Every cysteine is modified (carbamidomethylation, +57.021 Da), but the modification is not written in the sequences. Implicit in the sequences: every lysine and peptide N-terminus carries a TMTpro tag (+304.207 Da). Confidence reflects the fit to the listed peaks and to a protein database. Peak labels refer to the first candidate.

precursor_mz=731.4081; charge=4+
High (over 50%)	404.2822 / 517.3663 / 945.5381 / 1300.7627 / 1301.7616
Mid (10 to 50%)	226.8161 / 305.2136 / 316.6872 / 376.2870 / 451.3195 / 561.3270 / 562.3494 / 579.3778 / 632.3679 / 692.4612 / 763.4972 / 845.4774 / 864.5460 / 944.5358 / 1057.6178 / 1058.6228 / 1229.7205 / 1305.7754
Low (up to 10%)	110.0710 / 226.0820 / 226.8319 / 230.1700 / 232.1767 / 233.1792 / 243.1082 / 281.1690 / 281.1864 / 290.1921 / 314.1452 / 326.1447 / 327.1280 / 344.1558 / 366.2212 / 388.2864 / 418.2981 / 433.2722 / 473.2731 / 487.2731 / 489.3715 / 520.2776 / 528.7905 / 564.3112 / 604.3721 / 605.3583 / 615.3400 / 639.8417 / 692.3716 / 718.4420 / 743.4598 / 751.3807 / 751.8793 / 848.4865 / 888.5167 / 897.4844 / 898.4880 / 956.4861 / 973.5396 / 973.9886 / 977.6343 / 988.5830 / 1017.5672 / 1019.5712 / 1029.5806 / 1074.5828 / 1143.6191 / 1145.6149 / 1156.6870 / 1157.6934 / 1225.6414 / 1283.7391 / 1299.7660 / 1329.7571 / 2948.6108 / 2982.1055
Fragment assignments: y2²⁺ 290.1921 | whole tag 305.2136 | int(ANQ) 314.1452 | int(NQT-H2O) 326.1447 | int(NQT) 344.1558 | b1 433.2722 | y1 451.3195 | b2 561.3270 | y2-NH3 562.3494 | y2 579.3778 | a3 604.3721 | b3-NH3 615.3400 | b3 632.3679 | y3 692.4612 | y4 763.4972 | b5 845.4774 | y5 864.5460 | a6 945.5381 | b6 973.5396 | y6 977.6343 | b7 1074.5828 | b8 1145.6149
Matches: {"QQAVNQTATSDALANQLTALQK": 0.99}
Mods: only the fixed ones | Theoretical neutral mass: 2921.6067 Da | Matched intensity: 33% | Cleavages seen: 13 of 21 | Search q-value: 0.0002 | Measured neutral mass: 2921.603 Da | Order taken from the database: V4-N5, T9-Q16

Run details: Digestion: trypsin. Which instrument? Orbitrap Fusion Lumos.